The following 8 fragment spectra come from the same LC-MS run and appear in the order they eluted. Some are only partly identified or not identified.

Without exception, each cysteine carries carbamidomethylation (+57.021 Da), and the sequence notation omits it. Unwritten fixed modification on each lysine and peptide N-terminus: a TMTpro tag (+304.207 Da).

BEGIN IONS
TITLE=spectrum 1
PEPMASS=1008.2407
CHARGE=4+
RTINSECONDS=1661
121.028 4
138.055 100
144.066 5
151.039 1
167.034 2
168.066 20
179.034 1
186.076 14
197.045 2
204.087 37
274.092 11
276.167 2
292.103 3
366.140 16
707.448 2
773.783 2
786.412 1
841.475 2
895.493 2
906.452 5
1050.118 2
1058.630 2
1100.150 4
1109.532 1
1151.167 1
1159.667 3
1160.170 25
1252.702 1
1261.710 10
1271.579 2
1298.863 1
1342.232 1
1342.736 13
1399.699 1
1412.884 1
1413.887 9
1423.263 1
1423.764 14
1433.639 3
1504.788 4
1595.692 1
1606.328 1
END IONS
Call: KKEDALN[Glycan:HexNAc4Hex5NeuAc1]ETR (probable, 90%)
Modifications: an N-glycan of composition HexNAc4Hex5NeuAc1 on N7
Molecular formula: C146[13C]21H280N24[15N]6O81
Share of listed intensity explained: 88%
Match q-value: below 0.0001
Protein's organism: Homo sapiens
Peak assignments: 138.055 = oxonium HexNAc fragment | 144.066 = oxonium HexNAc fragment | 168.066 = oxonium HexNAc-2H2O | 186.076 = oxonium HexNAc-H2O | 204.087 = oxonium HexNAc | 274.092 = oxonium NeuAc-H2O | 276.167 = y2 | 292.103 = oxonium NeuAc | 366.140 = oxonium HexHexNAc | 707.448 = b4(2+) | 773.783 = Y1(3+) | 841.475 = Y2(3+) | 895.493 = Y3(3+) | 1058.630 = Y0(2+) | 1160.170 = Y1(2+) | 1261.710 = Y2(2+) | 1298.863 = b3 | 1342.736 = Y3(2+) | 1413.887 = b4 | 1423.764 = Y4(2+) | 1504.788 = Y5(2+)

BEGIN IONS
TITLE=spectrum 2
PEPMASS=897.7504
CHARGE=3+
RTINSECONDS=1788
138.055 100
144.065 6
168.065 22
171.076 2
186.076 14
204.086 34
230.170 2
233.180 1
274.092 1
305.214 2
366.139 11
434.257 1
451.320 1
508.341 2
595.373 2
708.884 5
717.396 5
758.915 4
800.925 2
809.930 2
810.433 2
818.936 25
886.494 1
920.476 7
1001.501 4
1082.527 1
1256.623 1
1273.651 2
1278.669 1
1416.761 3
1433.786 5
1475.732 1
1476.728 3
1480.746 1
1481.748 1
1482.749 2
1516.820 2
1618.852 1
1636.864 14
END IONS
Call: EN[Glycan:HexNAc3Hex4]GSFSGK (probable, 90%)
Modifications: an N-glycan of composition HexNAc3Hex4 on N2
Molecular formula: C98[13C]14H181N15[15N]4O55
Share of listed intensity explained: 87%
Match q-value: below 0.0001
Protein's organism: Homo sapiens
Peak assignments: 138.055 = oxonium HexNAc fragment | 144.065 = oxonium HexNAc fragment | 168.065 = oxonium HexNAc-2H2O | 186.076 = oxonium HexNAc-H2O | 204.086 = oxonium HexNAc | 305.214 = cleaved tag | 366.139 = oxonium HexHexNAc | 434.257 = b1 | 451.320 = y1 | 508.341 = y2 | 595.373 = y3 | 717.396 = Y0(2+) | 818.936 = Y1(2+) | 886.494 = y6 | 920.476 = Y2(2+) | 1001.501 = Y3(2+) | 1082.527 = Y4(2+) | 1433.786 = Y0 | 1636.864 = Y1

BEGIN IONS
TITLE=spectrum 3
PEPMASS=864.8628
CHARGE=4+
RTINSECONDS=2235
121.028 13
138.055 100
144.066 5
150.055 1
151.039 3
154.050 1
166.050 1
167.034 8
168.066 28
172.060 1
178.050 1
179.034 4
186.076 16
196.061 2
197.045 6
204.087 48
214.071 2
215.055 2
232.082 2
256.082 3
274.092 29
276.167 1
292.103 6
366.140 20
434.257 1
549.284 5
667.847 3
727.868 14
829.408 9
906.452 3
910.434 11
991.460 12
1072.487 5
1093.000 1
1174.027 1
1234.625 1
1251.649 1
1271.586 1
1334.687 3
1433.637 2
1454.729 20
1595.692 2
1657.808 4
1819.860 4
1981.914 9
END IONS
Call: EDALN[Glycan:HexNAc4Hex5NeuAc2]ETR (probable, 90%)
Modifications: an N-glycan of composition HexNAc4Hex5NeuAc2 on N5
Molecular formula: C129[13C]7H223N19[15N]2O81
Share of listed intensity explained: 83%
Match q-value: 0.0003
Protein's organism: Homo sapiens
Peak assignments: 138.055 = oxonium HexNAc fragment | 144.066 = oxonium HexNAc fragment | 168.066 = oxonium HexNAc-2H2O | 186.076 = oxonium HexNAc-H2O | 204.087 = oxonium HexNAc | 274.092 = oxonium NeuAc-H2O | 276.167 = y2 | 292.103 = oxonium NeuAc | 366.140 = oxonium HexHexNAc | 434.257 = b1 | 549.284 = b2 | 727.868 = Y1(2+) | 829.408 = Y2(2+) | 910.434 = Y3(2+) | 991.460 = Y4(2+) | 1072.487 = Y5(2+) | 1251.649 = Y0 | 1454.729 = Y1 | 1657.808 = Y2 | 1819.860 = Y3 | 1981.914 = Y4

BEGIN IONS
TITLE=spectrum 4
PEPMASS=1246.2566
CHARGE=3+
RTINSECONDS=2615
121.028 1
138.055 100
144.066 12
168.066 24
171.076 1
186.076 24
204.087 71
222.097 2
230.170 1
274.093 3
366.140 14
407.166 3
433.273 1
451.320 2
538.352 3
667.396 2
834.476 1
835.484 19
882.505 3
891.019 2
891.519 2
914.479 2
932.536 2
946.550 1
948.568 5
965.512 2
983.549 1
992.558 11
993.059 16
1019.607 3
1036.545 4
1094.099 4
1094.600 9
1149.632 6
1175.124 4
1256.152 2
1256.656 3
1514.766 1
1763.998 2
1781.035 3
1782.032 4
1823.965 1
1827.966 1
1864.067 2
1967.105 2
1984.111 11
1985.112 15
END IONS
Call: NETLALPAESK, glycosylated (about 1956 Da of glycan, composition uncertain) (probable, 90%)
Peak assignments: 138.055 = oxonium HexNAc fragment | 144.066 = oxonium HexNAc fragment | 168.066 = oxonium HexNAc-2H2O | 186.076 = oxonium HexNAc-H2O | 204.087 = oxonium HexNAc | 366.140 = oxonium HexHexNAc | 451.320 = y1 | 538.352 = y2 | 667.396 = y3 | 835.484 = y5 | 891.019 = Y0(2+) | 891.519 = Y0(2+) iso1 | 946.550 = b6 | 948.568 = y6 | 992.558 = Y1(2+) | 993.059 = Y1(2+) iso1 | 1019.607 = y7 | 1094.099 = Y2(2+) | 1094.600 = Y2(2+) iso1 | 1175.124 = Y3(2+) | 1256.152 = Y4(2+) | 1256.656 = Y4(2+) iso1 | 1781.035 = Y0 | 1782.032 = Y0 iso1 | 1984.111 = Y1 | 1985.112 = Y1 iso1

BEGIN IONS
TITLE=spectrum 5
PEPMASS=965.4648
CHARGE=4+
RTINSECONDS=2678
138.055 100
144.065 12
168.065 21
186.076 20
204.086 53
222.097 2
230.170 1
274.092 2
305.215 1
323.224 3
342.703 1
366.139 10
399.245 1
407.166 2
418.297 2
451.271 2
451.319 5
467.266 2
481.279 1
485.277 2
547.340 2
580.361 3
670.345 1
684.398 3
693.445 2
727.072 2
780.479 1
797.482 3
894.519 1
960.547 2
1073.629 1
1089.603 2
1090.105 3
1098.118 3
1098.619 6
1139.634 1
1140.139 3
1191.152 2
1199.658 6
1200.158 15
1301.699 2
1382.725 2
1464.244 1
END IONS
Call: LEHLYLNN[Glycan:HexNAc5Hex4]NSIEK (probable, 90%)
Modifications: an N-glycan of composition HexNAc5Hex4 on N8
Molecular formula: C150[13C]14H266N26[15N]4O74
Share of listed intensity explained: 89%
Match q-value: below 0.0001
Protein's organism: Homo sapiens
Peak assignments: 138.055 = oxonium HexNAc fragment | 144.065 = oxonium HexNAc fragment | 168.065 = oxonium HexNAc-2H2O | 186.076 = oxonium HexNAc-H2O | 204.086 = oxonium HexNAc | 305.215 = cleaved tag | 342.703 = b3(2+) | 366.139 = oxonium HexHexNAc | 399.245 = b4(2+) | 418.297 = b1 | 451.319 = y1 | 547.340 = b2 | 580.361 = y2 | 684.398 = b3 | 693.445 = y3 | 780.479 = y4 | 797.482 = b4 | 894.519 = y5 | 960.547 = b5 | 1073.629 = b6 | 1098.118 = Y0(2+) | 1098.619 = Y0(2+) iso1 | 1199.658 = Y1(2+) | 1200.158 = Y1(2+) iso1

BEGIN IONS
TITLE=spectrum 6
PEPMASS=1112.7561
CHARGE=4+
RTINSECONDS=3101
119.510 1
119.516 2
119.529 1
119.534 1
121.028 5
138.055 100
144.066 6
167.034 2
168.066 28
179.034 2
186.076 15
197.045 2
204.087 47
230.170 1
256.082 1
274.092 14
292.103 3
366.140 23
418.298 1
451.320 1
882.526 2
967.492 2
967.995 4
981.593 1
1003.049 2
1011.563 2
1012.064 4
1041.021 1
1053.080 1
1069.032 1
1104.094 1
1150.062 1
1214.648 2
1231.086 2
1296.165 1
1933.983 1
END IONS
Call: ITYSIVQTNCSK carrying about 2426 Da of N-glycan of unsettled composition (probable, 90%)
Peak assignments: 138.055 = oxonium HexNAc fragment | 144.066 = oxonium HexNAc fragment | 168.066 = oxonium HexNAc-2H2O | 186.076 = oxonium HexNAc-H2O | 204.087 = oxonium HexNAc | 366.140 = oxonium HexHexNAc | 418.298 = b1 | 451.320 = y1 | 882.526 = b5 | 981.593 = b6 | 1011.563 = Y0(2+) | 1012.064 = Y0(2+) iso1 | 1214.648 = Y2(2+)

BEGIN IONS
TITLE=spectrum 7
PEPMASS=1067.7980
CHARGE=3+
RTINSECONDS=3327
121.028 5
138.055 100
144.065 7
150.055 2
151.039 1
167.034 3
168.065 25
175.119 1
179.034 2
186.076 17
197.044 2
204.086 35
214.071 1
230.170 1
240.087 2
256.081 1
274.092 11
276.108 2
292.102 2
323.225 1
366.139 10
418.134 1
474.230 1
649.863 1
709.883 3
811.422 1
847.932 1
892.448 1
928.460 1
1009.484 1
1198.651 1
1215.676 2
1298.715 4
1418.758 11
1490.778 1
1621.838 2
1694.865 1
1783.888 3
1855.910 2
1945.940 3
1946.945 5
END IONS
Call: unidentified

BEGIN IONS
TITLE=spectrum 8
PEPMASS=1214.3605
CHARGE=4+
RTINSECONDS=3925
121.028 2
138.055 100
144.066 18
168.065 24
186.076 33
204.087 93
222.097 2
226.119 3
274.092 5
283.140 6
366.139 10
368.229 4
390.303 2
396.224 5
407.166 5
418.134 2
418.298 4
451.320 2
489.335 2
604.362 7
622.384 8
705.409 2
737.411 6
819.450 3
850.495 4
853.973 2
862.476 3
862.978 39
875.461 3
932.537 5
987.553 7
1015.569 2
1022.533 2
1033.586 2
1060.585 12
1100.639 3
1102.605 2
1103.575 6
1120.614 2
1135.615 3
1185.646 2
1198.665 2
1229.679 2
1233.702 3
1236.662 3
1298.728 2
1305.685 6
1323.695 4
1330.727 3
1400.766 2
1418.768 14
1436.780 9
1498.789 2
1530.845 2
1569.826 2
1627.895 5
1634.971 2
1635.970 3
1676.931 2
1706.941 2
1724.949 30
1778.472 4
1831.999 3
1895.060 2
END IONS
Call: IADTNITSIPQGLPPSLTELHLDGNK, glycosylated (about 1502 Da of glycan, composition uncertain) (probable, 90%)
Peak assignments: 138.055 = oxonium HexNAc fragment | 144.066 = oxonium HexNAc fragment | 168.065 = oxonium HexNAc-2H2O | 186.076 = oxonium HexNAc-H2O | 204.087 = oxonium HexNAc | 226.119 = internal-PQ | 283.140 = internal-PQG | 366.139 = oxonium HexHexNAc | 390.303 = a1 | 396.224 = internal-IPQG | 418.298 = b1 | 451.320 = y1 | 489.335 = b2 | 604.362 = b3 | 622.384 = y3 | 705.409 = b4 | 737.411 = y4 | 819.450 = b5 | 850.495 = y5 | 853.973 = y13-H2O(2+) | 862.978 = y13(2+) | 932.537 = b6 | 987.553 = y6 | 1015.569 = b7-H2O | 1033.586 = b7 | 1060.585 = y17(2+) | 1100.639 = y7 | 1102.605 = b8-H2O | 1120.614 = b8 | 1229.679 = y8 | 1233.702 = b9 | 1530.845 = y11 | 1627.895 = y12 | 1676.931 = Y0(2+) | 1706.941 = y13-H2O | 1724.949 = y13 | 1778.472 = Y1(2+) | 1895.060 = y15

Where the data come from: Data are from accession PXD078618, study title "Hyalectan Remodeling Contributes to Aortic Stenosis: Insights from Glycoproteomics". Sample from Homo sapiens. Proteolysis: trypsin. Instrument = Orbitrap Ascend; fragmentation = HCD.